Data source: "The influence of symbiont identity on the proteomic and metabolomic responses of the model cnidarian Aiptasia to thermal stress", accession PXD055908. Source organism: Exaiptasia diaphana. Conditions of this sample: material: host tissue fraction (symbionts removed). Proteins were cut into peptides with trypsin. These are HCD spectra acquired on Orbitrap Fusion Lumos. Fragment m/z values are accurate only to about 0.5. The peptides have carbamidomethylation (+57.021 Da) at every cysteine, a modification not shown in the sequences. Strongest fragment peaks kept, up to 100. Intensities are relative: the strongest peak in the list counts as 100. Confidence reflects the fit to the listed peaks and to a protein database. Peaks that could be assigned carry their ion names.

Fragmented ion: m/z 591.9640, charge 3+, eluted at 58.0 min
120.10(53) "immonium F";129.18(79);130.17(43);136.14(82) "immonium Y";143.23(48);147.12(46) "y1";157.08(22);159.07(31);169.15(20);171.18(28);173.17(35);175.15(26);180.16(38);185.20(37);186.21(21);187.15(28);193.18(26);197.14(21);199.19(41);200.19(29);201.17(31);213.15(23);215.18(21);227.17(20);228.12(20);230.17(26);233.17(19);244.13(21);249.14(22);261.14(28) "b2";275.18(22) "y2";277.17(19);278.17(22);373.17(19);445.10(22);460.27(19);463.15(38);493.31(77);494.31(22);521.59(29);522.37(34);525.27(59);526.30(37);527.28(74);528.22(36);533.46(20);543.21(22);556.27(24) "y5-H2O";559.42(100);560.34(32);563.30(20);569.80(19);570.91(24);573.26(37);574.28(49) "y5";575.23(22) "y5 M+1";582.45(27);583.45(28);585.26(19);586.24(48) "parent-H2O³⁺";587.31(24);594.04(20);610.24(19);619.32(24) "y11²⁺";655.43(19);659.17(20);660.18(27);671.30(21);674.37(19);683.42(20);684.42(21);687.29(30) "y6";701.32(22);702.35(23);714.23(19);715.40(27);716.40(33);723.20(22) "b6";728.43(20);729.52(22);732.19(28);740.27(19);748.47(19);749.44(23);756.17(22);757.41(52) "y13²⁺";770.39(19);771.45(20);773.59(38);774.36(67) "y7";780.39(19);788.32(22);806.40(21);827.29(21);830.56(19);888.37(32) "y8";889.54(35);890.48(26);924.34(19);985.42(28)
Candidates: {"LM[Oxidation]FEGEYNSLDAIKK": "high, 99%"}
Modifications: oxidation on M2
Molecular formula: C79H124N18O26S
Intensity explained: 20%
Cleavages seen: 9 of 14
Protein match: protein-ribulosamine 3-kinase (A0A913XD94)
Species: Exaiptasia diaphana
Neutral mass: 1772.870 Da
Residues the ladder does not order: L1-M2, F3-E4, G5-E6, D11-I13